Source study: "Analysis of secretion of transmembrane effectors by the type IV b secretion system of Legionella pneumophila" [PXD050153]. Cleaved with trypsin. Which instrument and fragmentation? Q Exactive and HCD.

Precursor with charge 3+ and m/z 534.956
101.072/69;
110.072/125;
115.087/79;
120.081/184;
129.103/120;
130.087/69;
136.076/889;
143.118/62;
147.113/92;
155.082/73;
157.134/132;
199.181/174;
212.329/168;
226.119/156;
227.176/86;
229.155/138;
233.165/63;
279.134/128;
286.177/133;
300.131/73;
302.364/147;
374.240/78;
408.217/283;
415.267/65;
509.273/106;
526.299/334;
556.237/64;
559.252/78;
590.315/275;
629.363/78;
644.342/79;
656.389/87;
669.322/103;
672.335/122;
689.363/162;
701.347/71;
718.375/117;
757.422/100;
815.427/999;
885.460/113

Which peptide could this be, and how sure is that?
1. LLGNQYVPQSENLK (0.99)

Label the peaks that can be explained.
101.072 -> imm(Q); 129.103 -> y1-18; 130.087 -> y1-17; 136.076 -> imm(Y); 147.113 -> y1; 199.181 -> a2; 226.119 -> int(PQ); 227.176 -> b2; 300.131 -> int(GNQ); 374.240 -> y3; 408.217 -> y7^2+; 509.273 -> b5-17; 526.299 -> b5; 556.237 -> int(PQSEN); 590.315 -> y5; 669.322 -> int(PQSENL); 672.335 -> b6-17; 689.363 -> b6; 701.347 -> y6-17; 718.375 -> y6; 815.427 -> y7

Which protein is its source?
Protein HflK (hflK, Q5ZY88), residues 335 to 348.